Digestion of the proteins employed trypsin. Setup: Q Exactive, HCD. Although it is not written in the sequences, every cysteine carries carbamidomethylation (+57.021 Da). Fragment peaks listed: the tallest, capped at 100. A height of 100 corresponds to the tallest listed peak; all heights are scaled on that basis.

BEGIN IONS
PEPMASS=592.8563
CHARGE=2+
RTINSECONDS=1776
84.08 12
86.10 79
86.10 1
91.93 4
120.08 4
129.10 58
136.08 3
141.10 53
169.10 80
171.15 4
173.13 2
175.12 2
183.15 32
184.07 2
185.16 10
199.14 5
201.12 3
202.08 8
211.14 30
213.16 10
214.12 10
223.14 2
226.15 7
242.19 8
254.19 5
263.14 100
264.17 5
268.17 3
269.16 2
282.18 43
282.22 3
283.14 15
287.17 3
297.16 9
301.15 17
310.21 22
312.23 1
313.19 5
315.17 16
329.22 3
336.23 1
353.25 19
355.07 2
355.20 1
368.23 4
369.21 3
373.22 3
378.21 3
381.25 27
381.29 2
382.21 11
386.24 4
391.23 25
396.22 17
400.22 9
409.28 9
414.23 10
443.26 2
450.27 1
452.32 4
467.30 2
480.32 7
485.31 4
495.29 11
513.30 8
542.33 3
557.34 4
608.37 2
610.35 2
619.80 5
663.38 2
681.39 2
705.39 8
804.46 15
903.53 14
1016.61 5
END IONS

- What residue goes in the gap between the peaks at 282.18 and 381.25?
  They sit 99.07 apart, and that matches valine (V) (residue mass 99.07).

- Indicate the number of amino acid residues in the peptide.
  The peptide has 11 residues.

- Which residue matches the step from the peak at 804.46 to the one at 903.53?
  Observed difference: 99.07. Matching residue: valine (V). Residue mass: 99.07.

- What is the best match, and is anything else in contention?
  APIVVNSIKPF
Match probability: 99%

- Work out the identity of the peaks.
  263.14 (y2), 169.10 (b2), 86.10 (imm L/I), 141.10 (a2), 282.18 (b3), 183.15 (PI-CO internal), 211.14 (PI internal), 381.25 (b4), 391.23 (y3), 310.21 (PIV internal), 353.25 (a4), 301.15 (VNS internal), 315.17 (NSI internal), 283.14 (VNS-H2O internal), 804.46 (y7), 903.53 (y8), 84.08 (imm K-NH3), 185.16 (IV-CO internal), 414.23 (VNSI internal), 214.12 (VN internal), 213.16 (IV internal), 297.16 (NSI-H2O internal), 400.22 (VVNS internal), 409.28 (PIVV internal), 705.39 (y6), 202.08 (NS internal), 242.19 (IK internal), 226.15 (KP internal), 480.32 (b5), 1016.61 (y9), 199.14 (VV internal), 264.17 (b3-H2O), 313.19 (VVN internal), 254.19 (a3), 557.34 (y10²⁺), 452.32 (a5), 171.15 (VV-CO internal), 120.08 (imm F), 287.17 (y5-H2O²⁺), 329.22 (SIK internal), 201.12 (SI internal), 373.22 (y3-H2O), 173.13 (SI-CO internal), 681.39 (b7), 610.35 (PIVVNS internal), 184.07 (NS-H2O internal), 443.26 (y8-H2O²⁺), 663.38 (b7-H2O), 312.23 (IVV internal)

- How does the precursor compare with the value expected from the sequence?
  Calculated m/z: 592.8555; error: +1.3 ppm.

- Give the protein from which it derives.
  Isocitrate dehydrogenase [NADP] (Cthe_0285, A3DC45, Acetivibrio thermocellus), residues 110 to 120.

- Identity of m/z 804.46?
  Identity of m/z 804.46: y7 - the last 7 residues (VNSIKPF), charge 1+.

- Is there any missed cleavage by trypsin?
  None were missed.